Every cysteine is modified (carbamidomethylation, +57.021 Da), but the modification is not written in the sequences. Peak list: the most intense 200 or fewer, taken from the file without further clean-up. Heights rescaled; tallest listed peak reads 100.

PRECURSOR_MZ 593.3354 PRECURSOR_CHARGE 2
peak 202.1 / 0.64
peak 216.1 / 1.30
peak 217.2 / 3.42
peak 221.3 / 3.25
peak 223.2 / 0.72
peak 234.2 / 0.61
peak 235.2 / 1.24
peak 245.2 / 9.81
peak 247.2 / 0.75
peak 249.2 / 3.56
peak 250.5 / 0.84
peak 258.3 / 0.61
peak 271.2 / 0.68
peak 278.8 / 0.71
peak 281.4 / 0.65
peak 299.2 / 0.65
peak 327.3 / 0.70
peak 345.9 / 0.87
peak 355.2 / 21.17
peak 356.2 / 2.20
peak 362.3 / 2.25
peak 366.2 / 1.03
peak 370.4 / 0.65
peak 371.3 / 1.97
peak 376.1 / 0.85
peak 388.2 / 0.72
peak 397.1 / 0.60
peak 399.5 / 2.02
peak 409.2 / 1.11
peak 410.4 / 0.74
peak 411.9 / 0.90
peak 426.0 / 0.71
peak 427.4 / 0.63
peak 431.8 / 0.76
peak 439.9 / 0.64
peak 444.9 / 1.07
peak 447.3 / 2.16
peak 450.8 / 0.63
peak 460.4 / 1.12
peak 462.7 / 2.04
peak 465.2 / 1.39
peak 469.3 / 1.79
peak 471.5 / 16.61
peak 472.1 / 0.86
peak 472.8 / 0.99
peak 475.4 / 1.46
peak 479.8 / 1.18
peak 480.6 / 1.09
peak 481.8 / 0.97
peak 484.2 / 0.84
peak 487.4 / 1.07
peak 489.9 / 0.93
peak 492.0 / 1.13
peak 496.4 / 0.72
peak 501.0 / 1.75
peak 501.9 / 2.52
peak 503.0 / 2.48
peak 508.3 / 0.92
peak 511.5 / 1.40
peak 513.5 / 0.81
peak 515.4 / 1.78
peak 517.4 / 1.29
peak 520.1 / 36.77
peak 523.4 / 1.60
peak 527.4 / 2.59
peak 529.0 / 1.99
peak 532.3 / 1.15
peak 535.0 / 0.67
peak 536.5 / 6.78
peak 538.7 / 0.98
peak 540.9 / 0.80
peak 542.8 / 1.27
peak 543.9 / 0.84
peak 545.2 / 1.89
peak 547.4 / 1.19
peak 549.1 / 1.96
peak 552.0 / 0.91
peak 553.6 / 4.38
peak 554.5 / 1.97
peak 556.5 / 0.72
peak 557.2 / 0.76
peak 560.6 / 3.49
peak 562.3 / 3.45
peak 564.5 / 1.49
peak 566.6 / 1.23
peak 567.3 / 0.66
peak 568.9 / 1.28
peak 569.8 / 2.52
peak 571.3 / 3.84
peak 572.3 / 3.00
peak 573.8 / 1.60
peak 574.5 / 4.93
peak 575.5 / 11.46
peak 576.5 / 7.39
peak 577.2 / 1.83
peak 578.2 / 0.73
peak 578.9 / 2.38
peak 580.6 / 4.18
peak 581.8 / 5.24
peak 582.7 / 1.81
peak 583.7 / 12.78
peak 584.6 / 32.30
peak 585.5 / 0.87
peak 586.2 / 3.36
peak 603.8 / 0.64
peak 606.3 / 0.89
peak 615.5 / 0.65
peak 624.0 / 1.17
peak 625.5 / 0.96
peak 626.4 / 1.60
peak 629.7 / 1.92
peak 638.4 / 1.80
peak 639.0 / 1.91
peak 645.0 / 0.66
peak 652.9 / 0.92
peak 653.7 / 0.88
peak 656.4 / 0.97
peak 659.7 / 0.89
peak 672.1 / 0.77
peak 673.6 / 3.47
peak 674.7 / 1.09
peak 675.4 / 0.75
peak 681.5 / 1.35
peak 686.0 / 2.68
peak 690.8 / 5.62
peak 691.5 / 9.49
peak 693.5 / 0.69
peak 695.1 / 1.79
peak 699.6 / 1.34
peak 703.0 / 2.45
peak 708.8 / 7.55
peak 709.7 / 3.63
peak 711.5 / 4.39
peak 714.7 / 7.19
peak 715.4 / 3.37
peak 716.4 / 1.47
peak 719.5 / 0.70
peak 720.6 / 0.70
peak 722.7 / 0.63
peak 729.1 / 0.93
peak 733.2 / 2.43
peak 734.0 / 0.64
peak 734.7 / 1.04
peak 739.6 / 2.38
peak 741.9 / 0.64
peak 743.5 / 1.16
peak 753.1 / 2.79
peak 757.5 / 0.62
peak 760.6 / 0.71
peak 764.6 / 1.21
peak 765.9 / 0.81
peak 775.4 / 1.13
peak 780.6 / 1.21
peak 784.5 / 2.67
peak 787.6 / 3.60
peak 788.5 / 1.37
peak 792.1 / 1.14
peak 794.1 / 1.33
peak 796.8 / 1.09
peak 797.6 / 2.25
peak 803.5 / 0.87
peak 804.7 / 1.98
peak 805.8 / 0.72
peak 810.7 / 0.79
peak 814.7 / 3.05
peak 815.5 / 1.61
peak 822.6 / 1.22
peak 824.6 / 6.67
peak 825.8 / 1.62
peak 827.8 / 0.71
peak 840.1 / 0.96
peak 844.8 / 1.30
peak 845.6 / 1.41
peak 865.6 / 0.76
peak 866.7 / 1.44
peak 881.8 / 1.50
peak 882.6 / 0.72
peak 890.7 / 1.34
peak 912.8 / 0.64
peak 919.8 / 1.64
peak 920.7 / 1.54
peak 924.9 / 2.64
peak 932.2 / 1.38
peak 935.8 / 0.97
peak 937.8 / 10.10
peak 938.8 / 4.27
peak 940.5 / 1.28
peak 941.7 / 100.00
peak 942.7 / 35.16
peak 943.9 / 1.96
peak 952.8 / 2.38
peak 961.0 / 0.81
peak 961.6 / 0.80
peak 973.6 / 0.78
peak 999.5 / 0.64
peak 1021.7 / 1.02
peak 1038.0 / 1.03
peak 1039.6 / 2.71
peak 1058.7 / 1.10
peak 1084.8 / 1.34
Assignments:
447.3  y5
941.7  y10
471.5  y10++
520.1  y11++ +P
245.2  b2 +FP
739.6  b7
1039.6  b11
711.5  a7
584.6  precursor-H2O++
942.7  y10 M+1
Candidates:
1. FPPGNLIAAASK - good, 95%
Molecular formula: C55H88N14O15; Calculated monoisotopic mass: 1184.6554 Da; Precursor mass error: +0.7 ppm; Cleavages seen: 4 of 11; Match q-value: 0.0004; Precursor neutral mass: 1184.656 Da; Order taken from the database: P3-I7, A8-S11

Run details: The specimen is from Selaginella moellendorffii. Conditions of this sample: run type: fraction series; material: green tissue; extract: native protein extract, size exclusion chromatography; fraction: SEC fraction 33. The digesting enzyme was trypsin. Instrument of acquisition: Orbitrap Fusion Lumos. Fragment tolerance: 0.5 m/z.